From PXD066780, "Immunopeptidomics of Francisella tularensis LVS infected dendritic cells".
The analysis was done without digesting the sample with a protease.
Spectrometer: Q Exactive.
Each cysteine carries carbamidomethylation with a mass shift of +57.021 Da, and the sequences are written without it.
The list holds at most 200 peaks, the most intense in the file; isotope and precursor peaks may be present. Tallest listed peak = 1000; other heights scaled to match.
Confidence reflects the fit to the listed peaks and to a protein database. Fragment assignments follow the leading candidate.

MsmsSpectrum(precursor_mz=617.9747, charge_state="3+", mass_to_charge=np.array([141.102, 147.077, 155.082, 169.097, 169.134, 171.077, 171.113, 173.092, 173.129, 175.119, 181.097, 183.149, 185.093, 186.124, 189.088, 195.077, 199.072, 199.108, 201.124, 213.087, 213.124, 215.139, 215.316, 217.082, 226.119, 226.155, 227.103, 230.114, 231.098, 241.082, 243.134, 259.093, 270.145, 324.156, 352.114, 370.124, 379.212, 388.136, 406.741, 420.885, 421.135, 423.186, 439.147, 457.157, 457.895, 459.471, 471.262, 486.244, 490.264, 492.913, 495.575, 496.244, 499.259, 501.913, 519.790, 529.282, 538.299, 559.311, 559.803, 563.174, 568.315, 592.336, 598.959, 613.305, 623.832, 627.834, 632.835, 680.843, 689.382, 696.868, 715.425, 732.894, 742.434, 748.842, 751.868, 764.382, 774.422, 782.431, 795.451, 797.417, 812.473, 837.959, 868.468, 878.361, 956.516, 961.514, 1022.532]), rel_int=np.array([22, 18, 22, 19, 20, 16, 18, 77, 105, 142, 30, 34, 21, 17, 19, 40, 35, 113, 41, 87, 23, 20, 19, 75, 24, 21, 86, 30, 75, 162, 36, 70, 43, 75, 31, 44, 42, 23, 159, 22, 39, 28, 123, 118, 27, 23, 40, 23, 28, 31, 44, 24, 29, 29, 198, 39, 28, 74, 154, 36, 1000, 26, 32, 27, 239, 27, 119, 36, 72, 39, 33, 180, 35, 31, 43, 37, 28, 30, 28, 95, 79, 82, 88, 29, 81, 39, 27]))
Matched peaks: 171.113 is internal PT-CO, 173.129 is internal SL-CO, 175.119 is y1, 181.097 is internal PT-H2O, 185.093 is internal PS, 189.088 is internal ES-CO, 199.072 is internal ES-H2O, 199.108 is internal PT, 201.124 is internal SL, 215.139 is internal LE-CO, 217.082 is internal ES, 227.103 is internal EP, 231.098 is a2, 241.082 is b2-H2O, 243.134 is internal LE, 259.093 is b2, 324.156 is internal EPP, 370.124 is b3-H2O, 388.136 is b3, 406.741 is y7 2+, 457.157 is b4-H2O, 471.262 is y8 2+, 519.790 is y9 2+, 559.311 is y10-H2O 2+, 559.803 is y10-NH3 2+, 568.315 is y10 2+, 623.832 is y11-H2O 2+, 632.835 is y11 2+, 689.382 is y12 2+, 715.425 is y6, 732.894 is y13 2+, 795.451 is y7-NH3, 797.417 is y14 2+, 812.473 is y7
Plausible peptides:
* EEESLEPPEPTPSVRR 0.99
PTMs: none
Elemental formula: C78H126N22O30
Theoretical neutral mass: 1850.9010 Da
Error: +0.7 ppm
Intensity explained: 66%
Bonds covered: 10 of 15
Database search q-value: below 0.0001
Source protein: Ubiquitin domain-containing protein 1 (Ubtd1, Q91WB7)
Position in protein: 132-147
Organism: Mus musculus
Observed mass: 1850.902 Da
Order taken from the database: T11-R15